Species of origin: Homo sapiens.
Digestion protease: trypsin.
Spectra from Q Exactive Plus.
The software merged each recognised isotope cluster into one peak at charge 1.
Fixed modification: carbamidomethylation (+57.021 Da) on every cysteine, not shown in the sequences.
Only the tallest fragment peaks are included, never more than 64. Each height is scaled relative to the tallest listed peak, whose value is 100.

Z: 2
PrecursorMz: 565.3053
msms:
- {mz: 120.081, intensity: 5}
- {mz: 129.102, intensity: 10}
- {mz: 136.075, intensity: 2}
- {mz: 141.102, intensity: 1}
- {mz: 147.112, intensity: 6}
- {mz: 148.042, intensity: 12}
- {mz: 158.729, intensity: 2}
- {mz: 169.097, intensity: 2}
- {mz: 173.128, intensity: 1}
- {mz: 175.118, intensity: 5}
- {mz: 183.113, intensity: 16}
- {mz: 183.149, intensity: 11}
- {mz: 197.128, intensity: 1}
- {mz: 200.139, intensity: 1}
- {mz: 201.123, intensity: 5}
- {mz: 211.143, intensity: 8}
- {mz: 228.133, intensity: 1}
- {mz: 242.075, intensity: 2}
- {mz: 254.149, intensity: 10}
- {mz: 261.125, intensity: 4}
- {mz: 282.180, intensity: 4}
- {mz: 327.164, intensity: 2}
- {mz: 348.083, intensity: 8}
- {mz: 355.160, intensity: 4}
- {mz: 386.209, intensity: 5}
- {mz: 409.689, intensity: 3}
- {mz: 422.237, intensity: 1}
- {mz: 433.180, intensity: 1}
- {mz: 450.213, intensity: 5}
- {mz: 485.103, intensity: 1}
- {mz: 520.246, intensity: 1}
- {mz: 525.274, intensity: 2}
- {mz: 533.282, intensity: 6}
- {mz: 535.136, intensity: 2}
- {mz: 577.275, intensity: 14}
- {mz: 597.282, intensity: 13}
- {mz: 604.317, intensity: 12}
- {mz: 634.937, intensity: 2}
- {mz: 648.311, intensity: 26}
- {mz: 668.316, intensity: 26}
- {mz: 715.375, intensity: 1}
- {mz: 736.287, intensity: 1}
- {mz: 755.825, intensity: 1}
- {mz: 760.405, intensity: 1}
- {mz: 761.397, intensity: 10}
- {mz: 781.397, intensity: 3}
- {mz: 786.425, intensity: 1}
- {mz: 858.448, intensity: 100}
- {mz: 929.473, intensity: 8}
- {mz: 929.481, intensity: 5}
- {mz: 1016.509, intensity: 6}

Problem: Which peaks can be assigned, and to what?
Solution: y1-H2O+ at 129.102; int. AP-CO at 141.102; y1+ at 147.112; int. AP at 169.097; a2+ at 173.128; b2-H2O+ at 183.113; int. PL-CO at 183.149; y2-H2O+ at 200.139; b2+ at 201.123; int. PL at 211.143; b3-H2O+ at 254.149; int. APL at 282.180; y5+ at 520.246; y6+ at 577.275; y7+ at 648.311; y8+ at 761.397; y9+ at 858.448; y10+ at 929.481; y11+ at 1016.509

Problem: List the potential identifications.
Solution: {"LSAPLAGMGNAK": "secure, 99%"}

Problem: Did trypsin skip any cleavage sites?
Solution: Zero missed sites.

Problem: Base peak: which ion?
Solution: The m/z 858.448 peak is y9+, meaning the last 9 residues (PLAGMGNAK), charge 1+.